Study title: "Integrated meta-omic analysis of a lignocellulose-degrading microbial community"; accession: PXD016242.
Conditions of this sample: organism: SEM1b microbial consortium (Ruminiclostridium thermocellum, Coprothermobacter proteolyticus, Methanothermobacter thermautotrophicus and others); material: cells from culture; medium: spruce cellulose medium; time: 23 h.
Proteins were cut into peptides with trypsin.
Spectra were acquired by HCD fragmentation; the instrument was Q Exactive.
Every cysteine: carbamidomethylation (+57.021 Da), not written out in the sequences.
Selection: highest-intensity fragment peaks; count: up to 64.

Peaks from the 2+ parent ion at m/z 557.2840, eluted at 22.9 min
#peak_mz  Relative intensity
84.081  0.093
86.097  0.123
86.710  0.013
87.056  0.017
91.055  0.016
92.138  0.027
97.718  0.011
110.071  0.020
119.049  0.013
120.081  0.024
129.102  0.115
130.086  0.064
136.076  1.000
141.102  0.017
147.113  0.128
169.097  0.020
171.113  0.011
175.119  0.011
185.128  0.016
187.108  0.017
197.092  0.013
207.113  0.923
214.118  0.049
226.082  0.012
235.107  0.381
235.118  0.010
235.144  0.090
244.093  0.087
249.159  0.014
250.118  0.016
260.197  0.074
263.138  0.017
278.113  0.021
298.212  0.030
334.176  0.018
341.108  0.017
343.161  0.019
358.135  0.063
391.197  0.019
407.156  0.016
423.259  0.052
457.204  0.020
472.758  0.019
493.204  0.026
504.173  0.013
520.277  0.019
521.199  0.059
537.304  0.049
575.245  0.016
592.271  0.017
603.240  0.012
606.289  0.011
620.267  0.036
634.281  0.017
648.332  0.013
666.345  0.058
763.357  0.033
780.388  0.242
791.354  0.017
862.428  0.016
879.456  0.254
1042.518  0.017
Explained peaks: 147.113 is y1 +K, 260.197 is y2 +L, 423.259 is y3 +Y, 537.304 is y4 +N, 666.345 is y5 +E, 780.388 is y6 +N, 879.456 is y7 +V, 1042.518 is y8 +Y, 235.107 is b2 +AY, 334.176 is b3 +V, 129.102 is y1-H2O, 130.086 is y1-NH3, 520.277 is y4-NH3, 648.332 is y5-H2O, 763.357 is y6-NH3, 862.428 is y7-NH3, 207.113 is a2, 214.118 is int(VN), 226.082 is int(NE-H2O), 235.144 is int(YV-CO), 244.093 is int(NE), 250.118 is int(NY-CO), 263.138 is int(YV), 278.113 is int(NY), 343.161 is int(VNE), 358.135 is int(NEN), 391.197 is int(NYL), 407.156 is int(ENY), 457.204 is int(VNEN), 521.199 is int(NENY), 84.081 is immonium K-NH3, 86.097 is immonium L/I, 87.056 is immonium N, 136.076 is immonium Y
Possible identities:
1. AYVNENYLK: 99%
Modifications: none; Theoretical neutral mass: 1112.5502 Da; Matched intensity: 90%; Backbone bonds with an ion: 8 of 8; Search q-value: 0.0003; Species: Thermoclostridium stercorarium; Precursor neutral mass: 1112.553 Da; Residues whose order the peaks leave open: none